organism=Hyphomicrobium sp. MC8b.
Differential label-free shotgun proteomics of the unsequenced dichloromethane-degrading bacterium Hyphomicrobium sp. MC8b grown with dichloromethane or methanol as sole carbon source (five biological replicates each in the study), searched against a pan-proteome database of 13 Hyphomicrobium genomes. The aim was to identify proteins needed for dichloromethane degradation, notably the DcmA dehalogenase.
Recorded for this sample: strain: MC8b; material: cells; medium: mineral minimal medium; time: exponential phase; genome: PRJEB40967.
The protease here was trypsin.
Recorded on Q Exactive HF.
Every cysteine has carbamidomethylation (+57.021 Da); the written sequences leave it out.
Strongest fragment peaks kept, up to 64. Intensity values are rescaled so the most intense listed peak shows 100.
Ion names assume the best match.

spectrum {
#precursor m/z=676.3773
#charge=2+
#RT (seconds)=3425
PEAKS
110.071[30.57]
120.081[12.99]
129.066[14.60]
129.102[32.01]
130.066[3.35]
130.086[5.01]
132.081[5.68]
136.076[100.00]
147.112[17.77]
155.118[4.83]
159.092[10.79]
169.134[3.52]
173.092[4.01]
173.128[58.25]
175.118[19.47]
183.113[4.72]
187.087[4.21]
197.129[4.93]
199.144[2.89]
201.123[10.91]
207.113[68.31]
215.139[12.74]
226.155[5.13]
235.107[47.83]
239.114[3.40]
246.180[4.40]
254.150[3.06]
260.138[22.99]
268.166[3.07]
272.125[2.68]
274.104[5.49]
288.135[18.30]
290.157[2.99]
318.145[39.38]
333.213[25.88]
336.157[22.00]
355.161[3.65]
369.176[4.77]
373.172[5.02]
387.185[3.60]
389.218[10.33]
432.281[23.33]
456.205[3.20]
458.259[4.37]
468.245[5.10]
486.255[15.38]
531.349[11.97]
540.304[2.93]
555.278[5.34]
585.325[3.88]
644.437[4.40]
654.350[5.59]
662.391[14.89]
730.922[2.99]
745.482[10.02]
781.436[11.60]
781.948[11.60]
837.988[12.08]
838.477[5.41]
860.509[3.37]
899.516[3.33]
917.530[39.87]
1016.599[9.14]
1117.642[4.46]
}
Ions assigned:
y1 147.112
y2 246.180
y3 333.213
y4 432.281
y5 531.349
y6 644.437
y7 745.482
y8 860.509
y9 917.530
y10 1016.599
y11 1117.642
b2 235.107
b3 336.157
y1-H2O 129.102
y1-NH3 130.086
y9-H2O 899.516
b3-H2O 318.145
a2 207.113
int AT 173.092
int TV-CO 173.128
int TV-H2O 183.113
int TI-H2O 197.129
int VV 199.144
int TV 201.123
int TI 215.139
int VGD 272.125
int GDT 274.104
int TVGD 373.172
int GDTI 387.185
imm(Y) 136.076
Assignment: YATVGDTIVVSVK (secure, 99%)
Molecular formula: C61H102N14O20
Calculated monoisotopic mass: 1350.7395 Da
Precursor error: +0.4 ppm
Share of listed intensity explained: 67%
Backbone bonds with an ion: 11 of 12
Observed mass: 1350.740 Da
Stretches of unproven order: Y1-A2